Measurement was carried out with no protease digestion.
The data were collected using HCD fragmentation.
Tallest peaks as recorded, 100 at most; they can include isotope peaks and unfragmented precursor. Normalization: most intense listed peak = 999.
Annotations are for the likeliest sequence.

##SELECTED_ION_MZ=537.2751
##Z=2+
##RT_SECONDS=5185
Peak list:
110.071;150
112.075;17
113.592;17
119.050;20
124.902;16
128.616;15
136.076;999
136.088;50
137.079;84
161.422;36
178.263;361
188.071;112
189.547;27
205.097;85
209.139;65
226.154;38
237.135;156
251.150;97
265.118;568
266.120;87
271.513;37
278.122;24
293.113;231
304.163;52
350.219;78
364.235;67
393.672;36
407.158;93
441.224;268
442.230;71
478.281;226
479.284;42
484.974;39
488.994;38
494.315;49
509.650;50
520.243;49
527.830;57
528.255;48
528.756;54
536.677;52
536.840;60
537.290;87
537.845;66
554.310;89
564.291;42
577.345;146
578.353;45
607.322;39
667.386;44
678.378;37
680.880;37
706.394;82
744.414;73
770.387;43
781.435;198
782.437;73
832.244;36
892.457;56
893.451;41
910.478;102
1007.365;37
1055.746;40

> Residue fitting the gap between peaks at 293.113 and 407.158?
Gap 114.045: asparagine (N), residue mass 114.043.

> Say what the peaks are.
110.07 (imm. H), 136.08 (imm. Y), 137.08 (imm. Y iso1), 205.10 (y1), 209.14 (internal HV-CO), 237.14 (internal HV), 251.15 (internal IH), 265.12 (a2), 266.12 (a2 iso1), 293.11 (b2), 304.16 (y2), 350.22 (internal IHV), 364.24 (internal LIH), 407.16 (b3), 441.22 (y3), 442.23 (y3 iso1), 478.28 (internal NLIH), 479.28 (internal NLIH iso1), 520.24 (b4), 528.76 (parent-NH3(2+)), 554.31 (y4), 667.39 (y5), 770.39 (b6), 781.44 (y6), 782.44 (y6 iso1), 892.46 (y7-H2O), 910.48 (y7)

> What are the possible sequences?
YENLIHVW (very strong, 99%)